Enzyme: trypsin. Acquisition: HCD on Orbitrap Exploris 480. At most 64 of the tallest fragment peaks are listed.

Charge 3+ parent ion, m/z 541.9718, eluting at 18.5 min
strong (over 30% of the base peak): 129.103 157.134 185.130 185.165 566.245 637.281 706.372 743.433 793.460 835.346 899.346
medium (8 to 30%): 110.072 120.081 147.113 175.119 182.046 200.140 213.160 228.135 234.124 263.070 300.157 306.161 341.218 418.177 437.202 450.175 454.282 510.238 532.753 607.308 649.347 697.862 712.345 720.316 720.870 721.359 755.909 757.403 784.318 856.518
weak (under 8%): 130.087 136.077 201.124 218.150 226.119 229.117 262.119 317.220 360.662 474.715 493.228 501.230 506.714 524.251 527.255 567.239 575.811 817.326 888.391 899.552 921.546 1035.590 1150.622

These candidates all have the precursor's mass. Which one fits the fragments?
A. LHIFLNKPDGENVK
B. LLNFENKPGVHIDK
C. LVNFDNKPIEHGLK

Best fit: C

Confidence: 0.99
Assignments: 147.11 is y1, 317.22 is y3, 454.28 is y4, 793.46 is y7, 921.55 is y8, 1035.59 is y9, 1150.62 is y10, 575.81 is y10++, 649.35 is y11++, 706.37 is y12++, 755.91 is y13++, 213.16 is b2, 129.10 is y1-H2O, 130.09 is y1-NH3, 697.86 is y12-NH3++, 185.17 is a2, 110.07 is imm(H), 120.08 is imm(F)
Probable co-eluting peptide: ALDM(+15.99)AEMMR [z=2] - 175.12 is y1, 185.13 is b2, 300.16 is b3, 306.16 is y2, 437.20 is y3, 566.25 is y4, 637.28 is y5, 784.32 is y6, 899.35 is y7